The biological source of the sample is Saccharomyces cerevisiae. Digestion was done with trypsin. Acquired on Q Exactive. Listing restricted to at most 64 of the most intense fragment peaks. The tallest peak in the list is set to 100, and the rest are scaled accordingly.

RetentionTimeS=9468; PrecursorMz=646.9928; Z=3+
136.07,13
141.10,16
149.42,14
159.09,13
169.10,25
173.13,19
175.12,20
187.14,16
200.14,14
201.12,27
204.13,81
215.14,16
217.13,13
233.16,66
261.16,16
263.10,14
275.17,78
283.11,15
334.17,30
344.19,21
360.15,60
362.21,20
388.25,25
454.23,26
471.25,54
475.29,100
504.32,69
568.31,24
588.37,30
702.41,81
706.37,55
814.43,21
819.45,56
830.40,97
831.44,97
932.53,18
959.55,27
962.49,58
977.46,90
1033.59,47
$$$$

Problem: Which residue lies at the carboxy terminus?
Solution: K, lysine.

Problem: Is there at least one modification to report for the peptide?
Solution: No reportable modification.

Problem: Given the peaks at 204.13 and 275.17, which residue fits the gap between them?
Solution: The distance between the peaks is 71.04, which fits the residue mass of alanine (A), 71.04.

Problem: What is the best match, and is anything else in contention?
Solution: KVENPFDFMENISLAGK, probability 0.99

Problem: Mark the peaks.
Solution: y5 (475.29) | b7 (830.40) | y8 (831.44) | b8 (977.46) | y7 (702.41) | y2 (204.13) | y3 (275.17) | PFD internal (360.15) | y9 (962.49) | b4 (471.25) | y6 (588.37) | IS internal (201.12) | b4-NH3 (454.23) | y4 (388.25) | b5 (568.31) | y8-NH3 (814.43) | IS-CO internal (173.13) | FD internal (263.10)

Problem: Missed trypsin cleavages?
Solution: The count is 1, after K1.

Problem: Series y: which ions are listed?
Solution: y2, y3, y4, y5, y6, y7, y8 and y9.